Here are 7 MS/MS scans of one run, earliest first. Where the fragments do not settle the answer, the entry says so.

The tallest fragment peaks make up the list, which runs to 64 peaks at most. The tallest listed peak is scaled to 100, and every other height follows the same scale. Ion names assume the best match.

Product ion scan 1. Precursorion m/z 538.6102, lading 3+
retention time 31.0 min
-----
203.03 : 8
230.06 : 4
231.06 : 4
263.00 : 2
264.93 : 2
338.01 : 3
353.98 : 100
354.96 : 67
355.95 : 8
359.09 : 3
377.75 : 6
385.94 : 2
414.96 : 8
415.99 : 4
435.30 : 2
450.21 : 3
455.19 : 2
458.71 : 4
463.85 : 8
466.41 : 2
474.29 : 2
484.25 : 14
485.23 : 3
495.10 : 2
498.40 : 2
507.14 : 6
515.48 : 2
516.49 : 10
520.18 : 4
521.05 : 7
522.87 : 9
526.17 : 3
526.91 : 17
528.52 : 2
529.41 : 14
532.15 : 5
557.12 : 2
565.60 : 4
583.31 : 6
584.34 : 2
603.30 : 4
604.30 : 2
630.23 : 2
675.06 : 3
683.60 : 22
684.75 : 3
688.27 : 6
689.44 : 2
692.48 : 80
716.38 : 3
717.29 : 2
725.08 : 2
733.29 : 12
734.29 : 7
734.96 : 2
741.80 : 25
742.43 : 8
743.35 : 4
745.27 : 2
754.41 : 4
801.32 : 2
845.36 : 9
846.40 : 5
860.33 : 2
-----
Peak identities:
  203.03 a2
  377.75 y7++
  435.30 y8++
  463.85 y9++
  484.25 y4
  485.23 y4 M+1
  516.49 b10++
  583.31 y5
  584.34 y5 M+1
  683.60 y13-H2O++
  688.27 b6
  689.44 b6 M+1
  692.48 y13++
  733.29 y14-NH3++ or y14-H2O++
  741.80 y14++
  745.27 b7
  754.41 y7
  860.33 b8
Interpretation: MVSRVDGN[+0.9840]GNVSIHK (prob. 98%)
Formula: C66H112N22O23S | Error: +6.0 ppm

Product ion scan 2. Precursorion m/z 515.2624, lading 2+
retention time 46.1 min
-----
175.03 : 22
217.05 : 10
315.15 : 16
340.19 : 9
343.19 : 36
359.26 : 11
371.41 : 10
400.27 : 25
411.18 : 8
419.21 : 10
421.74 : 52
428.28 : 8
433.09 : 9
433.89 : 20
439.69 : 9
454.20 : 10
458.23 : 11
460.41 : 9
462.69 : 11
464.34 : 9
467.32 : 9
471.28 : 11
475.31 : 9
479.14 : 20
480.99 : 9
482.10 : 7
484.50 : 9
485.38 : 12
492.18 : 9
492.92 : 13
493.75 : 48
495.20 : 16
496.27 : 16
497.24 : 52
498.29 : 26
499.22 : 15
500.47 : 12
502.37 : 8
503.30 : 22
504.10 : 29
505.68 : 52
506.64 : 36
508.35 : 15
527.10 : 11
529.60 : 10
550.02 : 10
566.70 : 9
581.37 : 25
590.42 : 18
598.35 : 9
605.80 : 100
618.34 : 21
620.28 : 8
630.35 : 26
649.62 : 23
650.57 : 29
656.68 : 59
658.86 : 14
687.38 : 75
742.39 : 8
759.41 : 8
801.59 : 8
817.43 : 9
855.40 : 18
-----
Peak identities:
  175.03 y1
  315.15 a3
  343.19 b3
  400.27 b4
  419.21 y3
  458.23 y8++
  496.27 b5-H2O
  497.24 b5-NH3
  630.35 y5
  687.38 y6
  742.39 b7
  855.40 b8
Interpretation: [+43.0058]-ADLGNPMIR (prob. 85%)
Formula: C42H72N14O14S | Error: +2.8 ppm

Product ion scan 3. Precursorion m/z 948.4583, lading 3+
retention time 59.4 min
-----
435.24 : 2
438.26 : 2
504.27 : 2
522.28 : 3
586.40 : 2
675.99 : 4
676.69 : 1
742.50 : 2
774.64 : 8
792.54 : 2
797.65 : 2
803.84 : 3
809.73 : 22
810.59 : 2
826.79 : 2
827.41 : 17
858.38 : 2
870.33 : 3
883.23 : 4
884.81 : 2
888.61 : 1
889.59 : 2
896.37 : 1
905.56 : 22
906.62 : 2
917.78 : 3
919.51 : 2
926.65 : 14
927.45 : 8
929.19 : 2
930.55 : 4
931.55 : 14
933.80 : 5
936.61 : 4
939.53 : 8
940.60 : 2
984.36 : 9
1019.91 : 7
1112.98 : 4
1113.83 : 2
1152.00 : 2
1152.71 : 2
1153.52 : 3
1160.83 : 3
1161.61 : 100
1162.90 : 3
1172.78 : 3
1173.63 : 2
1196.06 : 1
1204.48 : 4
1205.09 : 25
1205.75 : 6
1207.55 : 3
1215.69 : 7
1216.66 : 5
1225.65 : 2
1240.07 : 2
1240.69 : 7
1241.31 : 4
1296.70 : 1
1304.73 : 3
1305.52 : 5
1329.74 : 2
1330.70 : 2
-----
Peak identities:
  504.27 b5-H2O
  522.28 b5
  809.73 y15++
  827.41 y23+++
  926.65 y17++
  984.36 y18++
  1019.91 y19++
  1112.98 y20++
  1161.61 y21++
  1205.09 y22++
  1207.55 b11-H2O
  1240.69 y23++
Interpretation: YAEASPWADSFPGLGQNQAQ[+0.9840]DVVVHR (prob. 30%); alternatively YAEASPWADSFPGLGQNQ[+0.9840]AQDVVVHR (prob. 30%); alternatively YAEASPWADSFPGLGQ[+0.9840]NQAQDVVVHR (prob. 10%); alternatively YAEASPWADSFPGLGQN[+0.9840]QAQDVVVHR (prob. 10%)

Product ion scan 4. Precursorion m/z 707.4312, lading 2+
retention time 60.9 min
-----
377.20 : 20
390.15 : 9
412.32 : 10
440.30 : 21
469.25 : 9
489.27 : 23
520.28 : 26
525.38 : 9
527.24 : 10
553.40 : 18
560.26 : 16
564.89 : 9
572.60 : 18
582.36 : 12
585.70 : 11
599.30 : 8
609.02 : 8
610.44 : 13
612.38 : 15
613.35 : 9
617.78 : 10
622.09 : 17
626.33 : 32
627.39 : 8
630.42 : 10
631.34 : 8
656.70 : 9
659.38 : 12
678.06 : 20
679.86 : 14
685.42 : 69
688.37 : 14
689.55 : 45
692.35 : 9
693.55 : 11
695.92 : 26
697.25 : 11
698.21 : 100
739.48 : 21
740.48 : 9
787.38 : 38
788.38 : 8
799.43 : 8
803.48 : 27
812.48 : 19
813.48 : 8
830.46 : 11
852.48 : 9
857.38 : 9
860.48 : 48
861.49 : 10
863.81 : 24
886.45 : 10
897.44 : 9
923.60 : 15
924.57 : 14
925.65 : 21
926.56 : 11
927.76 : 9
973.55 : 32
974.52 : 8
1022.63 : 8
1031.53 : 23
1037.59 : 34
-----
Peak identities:
  412.32 a5
  440.30 b5
  489.27 y4
  525.38 a6
  553.40 b6
  610.44 b7
  622.09 y13++
  659.38 y6
  698.21 parent-H2O++
  803.48 y8
  860.48 y9
  861.49 y9 M+1
  973.55 y10
  974.52 y10 M+1
Interpretation: GIVGIIGGSGLTQLK via the M+1 peak (prob. 99%)
Formula: C63H113N17O19

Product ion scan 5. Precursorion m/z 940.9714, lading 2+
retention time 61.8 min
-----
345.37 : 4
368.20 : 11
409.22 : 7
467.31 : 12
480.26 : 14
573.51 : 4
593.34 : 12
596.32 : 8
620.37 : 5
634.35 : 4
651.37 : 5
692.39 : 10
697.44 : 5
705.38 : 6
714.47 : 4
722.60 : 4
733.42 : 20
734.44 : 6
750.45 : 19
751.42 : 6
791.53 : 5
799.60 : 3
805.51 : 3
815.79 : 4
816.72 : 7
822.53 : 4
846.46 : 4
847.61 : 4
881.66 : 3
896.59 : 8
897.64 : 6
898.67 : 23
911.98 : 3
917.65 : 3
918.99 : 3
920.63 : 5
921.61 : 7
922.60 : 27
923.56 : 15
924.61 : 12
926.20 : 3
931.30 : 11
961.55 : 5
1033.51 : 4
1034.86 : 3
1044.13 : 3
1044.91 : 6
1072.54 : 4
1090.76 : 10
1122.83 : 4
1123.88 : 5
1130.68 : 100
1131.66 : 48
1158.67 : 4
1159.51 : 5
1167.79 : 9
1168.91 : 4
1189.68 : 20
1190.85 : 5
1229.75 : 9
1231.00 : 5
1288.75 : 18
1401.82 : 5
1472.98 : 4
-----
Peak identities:
  634.35 b5-NH3
  651.37 b5
  733.42 b6-NH3
  734.44 b6-NH3 M+1
  750.45 b6
  751.42 b6 M+1
  931.30 parent-H2O++
  1033.51 y9
  1130.68 y10
  1131.66 y10 M+1
  1189.68 b10-NH3
  1190.85 b10-NH3 M+1
  1229.75 y11
Interpretation: MLENYVPPFDATVVER via the M+1 peak (prob. 45%)

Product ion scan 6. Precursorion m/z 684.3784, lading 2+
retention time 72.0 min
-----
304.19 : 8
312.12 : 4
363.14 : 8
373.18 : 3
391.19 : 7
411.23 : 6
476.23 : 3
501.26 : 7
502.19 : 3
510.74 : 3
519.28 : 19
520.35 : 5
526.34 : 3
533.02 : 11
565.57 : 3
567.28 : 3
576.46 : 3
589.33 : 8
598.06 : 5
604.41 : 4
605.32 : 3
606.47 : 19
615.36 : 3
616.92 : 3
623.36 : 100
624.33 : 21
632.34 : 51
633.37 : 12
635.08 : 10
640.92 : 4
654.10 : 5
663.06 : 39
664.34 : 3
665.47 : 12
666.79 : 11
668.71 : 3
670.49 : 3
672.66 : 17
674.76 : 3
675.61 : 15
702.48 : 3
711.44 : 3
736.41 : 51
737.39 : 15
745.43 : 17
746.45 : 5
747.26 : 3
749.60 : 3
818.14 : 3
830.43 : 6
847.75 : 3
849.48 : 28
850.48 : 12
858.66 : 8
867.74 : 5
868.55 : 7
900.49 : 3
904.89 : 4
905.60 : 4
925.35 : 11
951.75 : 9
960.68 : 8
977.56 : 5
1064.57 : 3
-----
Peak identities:
  304.19 b2
  363.14 a3
  373.18 b3-H2O
  391.19 b3
  411.23 y3
  501.26 b4-H2O
  519.28 b4
  520.35 b4 M+1
  526.34 y4
  533.02 y9++
  606.47 y10++
  615.36 b5-NH3
  623.36 y5
  624.33 y5 M+1
  632.34 b5
  633.37 b5 M+1
  675.61 parent-H2O++
  736.41 y6
  737.39 y6 M+1
  745.43 b6
  746.45 b6 M+1
  849.48 y7
  850.48 y7 M+1
  977.56 y8
  1064.57 y9
Interpretation: [+43.0058]-LFSQIIPDVHR (prob. 90%)
Formula: C62H98N18O17 | Error: +4.8 ppm

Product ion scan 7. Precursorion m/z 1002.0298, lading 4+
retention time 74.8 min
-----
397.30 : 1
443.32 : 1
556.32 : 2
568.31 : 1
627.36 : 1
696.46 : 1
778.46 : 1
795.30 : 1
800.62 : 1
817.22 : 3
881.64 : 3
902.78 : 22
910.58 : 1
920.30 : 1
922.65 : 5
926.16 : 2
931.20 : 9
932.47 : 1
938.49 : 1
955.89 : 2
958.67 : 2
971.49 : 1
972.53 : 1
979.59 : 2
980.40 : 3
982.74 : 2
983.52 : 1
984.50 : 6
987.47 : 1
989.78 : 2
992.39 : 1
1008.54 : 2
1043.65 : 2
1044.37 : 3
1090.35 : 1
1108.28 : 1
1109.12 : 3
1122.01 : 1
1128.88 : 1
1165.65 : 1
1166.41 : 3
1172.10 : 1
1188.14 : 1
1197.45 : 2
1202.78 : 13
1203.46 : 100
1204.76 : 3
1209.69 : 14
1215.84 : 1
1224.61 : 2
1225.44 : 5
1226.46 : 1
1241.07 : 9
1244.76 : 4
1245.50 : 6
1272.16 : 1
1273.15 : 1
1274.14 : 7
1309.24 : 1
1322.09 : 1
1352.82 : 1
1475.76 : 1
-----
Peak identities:
  922.65 b18-H2O++
  931.20 b18++
  1202.78 y10
  1203.46 y20++
Interpretation: ADHLELPEIAAIAAIAYVDLRAPEFLLGFADLM[+15.9949]AWY (prob. 55%)

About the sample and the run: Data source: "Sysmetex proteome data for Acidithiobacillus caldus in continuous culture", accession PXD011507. The sample material stems from Acidithiobacillus caldus. Sample conditions: strain: DSM 8584; genome: GCF_000175575.2; setting: axenic continuous culture, 38 °C; medium: Mackintosh basal salt medium with 5 mM potassium tetrathionate, pH 2.0. Proteins were subjected to digestion with trypsin. The peptide ions were fragmented by CID; the mass spectrometer was LTQ Orbitrap Elite. Low-resolution MS/MS; allow 0.5 m/z on fragment masses.